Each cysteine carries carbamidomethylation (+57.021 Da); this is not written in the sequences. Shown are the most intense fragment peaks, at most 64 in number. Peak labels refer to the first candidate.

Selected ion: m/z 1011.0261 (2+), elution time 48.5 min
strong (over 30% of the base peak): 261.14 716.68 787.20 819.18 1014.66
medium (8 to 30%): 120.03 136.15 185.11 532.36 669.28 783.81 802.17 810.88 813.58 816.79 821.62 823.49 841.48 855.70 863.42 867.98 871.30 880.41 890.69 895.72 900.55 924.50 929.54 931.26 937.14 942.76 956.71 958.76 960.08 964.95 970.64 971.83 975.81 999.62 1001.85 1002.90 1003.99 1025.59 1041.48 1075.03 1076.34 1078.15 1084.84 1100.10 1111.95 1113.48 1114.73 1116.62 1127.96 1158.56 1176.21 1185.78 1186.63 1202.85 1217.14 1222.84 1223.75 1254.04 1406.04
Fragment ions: 532.36 y5, 716.68 y7, 942.76 y9, 1114.73 y11, 1185.78 y12, 261.14 b2 or y2, 136.15 imm(Y)
Proposed peptide: MEINQGYAGDIIAITGLNK
Match confidence: 90%
Lower-ranked matches: nothing close
PTMs: none
Elemental formula: C88H145N23O29S
Matched intensity: 13%
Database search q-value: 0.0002
Order taken from the database: M1-Y7, G9-D10, A13-I14, T15-K19

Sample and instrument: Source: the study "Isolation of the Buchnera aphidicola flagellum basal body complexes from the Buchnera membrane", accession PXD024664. The sample material stems from Buchnera aphidicola str. APS (Acyrthosiphon pisum). Conditions of this sample: strain: APS (symbiont of Acyrthosiphon pisum); material: Buchnera cells isolated from pea aphids; host: Acyrthosiphon pisum line LSR1, 4th instar. Cleaved with trypsin. The experiment used Orbitrap Fusion as its mass spectrometer. Fragment m/z values are accurate only to about 0.5.